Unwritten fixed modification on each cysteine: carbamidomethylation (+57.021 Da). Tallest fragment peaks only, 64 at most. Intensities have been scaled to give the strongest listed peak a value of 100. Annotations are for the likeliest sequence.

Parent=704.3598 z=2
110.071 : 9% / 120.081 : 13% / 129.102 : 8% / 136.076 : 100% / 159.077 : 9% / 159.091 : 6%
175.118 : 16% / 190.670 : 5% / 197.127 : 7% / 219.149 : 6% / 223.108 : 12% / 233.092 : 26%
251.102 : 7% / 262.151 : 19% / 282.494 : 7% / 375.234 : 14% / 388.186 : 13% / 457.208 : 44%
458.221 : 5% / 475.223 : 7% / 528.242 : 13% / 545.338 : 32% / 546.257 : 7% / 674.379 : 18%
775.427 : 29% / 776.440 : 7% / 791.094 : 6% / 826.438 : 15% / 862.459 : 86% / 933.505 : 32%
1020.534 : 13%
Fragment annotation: 175.118 is y1 +R, 262.151 is y2 +S, 375.234 is y3 +L, 545.338 is y5 +GL, 674.379 is y6 +E, 775.427 is y7 +T, 862.459 is y8 +S, 933.505 is y9 +A, 1020.534 is y10 +S, 388.186 is b3 +[-17.0265]-QLY, 475.223 is b4 +S, 546.257 is b5 +A, 457.208 is b4-H2O, 528.242 is b5-H2O, 197.127 is a2, 159.077 is int SA, 223.108 is int YS-CO, 233.092 is int YS-H2O, 251.102 is int YS, 136.076 is immonium Y
Assignment: [-17.0265]-QLYSASTEGLLSR, 99%
Elemental formula: C61H98N16O22
Theoretical neutral mass: 1406.7042 Da
Precursor mass error: +0.6 ppm
Explained intensity: 85%
Backbone bonds with an ion: 9 of 12
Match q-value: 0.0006
Species: Rattus norvegicus
Residues the ladder does not order: Q1-Y3, G9-L10

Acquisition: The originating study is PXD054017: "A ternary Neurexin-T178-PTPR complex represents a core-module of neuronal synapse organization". Species in the dataset: Mus musculus and Rattus norvegicus. Conditions of this sample: genotype: T178B knockdown (shRNA); treatment: affinity purification with anti-PTPRS; method: Q Exactive HF-X, HCD top25. Proteolysis was carried out with trypsin.